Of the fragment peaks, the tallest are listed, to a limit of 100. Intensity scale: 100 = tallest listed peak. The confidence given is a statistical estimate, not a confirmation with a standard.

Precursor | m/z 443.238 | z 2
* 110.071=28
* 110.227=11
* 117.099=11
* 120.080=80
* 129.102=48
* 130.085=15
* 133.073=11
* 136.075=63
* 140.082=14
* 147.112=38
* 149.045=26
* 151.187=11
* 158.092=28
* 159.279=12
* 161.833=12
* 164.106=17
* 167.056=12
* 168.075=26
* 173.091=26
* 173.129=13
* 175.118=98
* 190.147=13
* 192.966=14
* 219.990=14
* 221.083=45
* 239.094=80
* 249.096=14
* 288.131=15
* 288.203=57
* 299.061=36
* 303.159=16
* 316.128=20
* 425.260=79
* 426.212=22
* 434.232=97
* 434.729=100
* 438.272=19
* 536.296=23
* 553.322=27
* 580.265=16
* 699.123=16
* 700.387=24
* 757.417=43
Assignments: imm(H) = 110.071 | imm(F) = 120.080 | a2 = 158.092 | b2-H2O = 168.075 | y1 = 175.118 | y2 = 288.203 | b3-NH3 = 316.128 | y3 = 425.260 | precursor-H2O++ = 434.232 | precursor-NH3++ = 434.729 | y4-NH3 = 536.296 | y4 = 553.322 | b5-H2O = 580.265 | y5 = 700.387
Proposed peptide: QGFQHLR (prob. 0.99)
Modifications: none
Elemental formula: C39H60N14O10
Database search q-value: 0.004

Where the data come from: Sample species: Arabidopsis thaliana. The study searched for regulators of the meiotic recombinase DMC1 stability in Arabidopsis by anti-FLAG immunoprecipitation-mass spectrometry of DMC1-FLAG transgenic plants, with empty-vector (FLAG) plants used to remove background interactors. Candidate interactors were analysed for GO enrichment and DMC1 ubiquitination sites were mapped. Anti-FLAG immunoprecipitation; reduction with DTT, acrylamide alkylation, FASP trypsin digestion; nanoLC (EASY-nLC 1200, C18) coupled to Orbitrap Fusion Lumos, HCD data-dependent MS/MS; Proteome Discoverer/Mascot search with lysine ubiquitination. Conditions of this sample: treatment: anti-FLAG immunoprecipitation. The peptides result from digestion with trypsin. Acquisition: HCD on Orbitrap Fusion Lumos.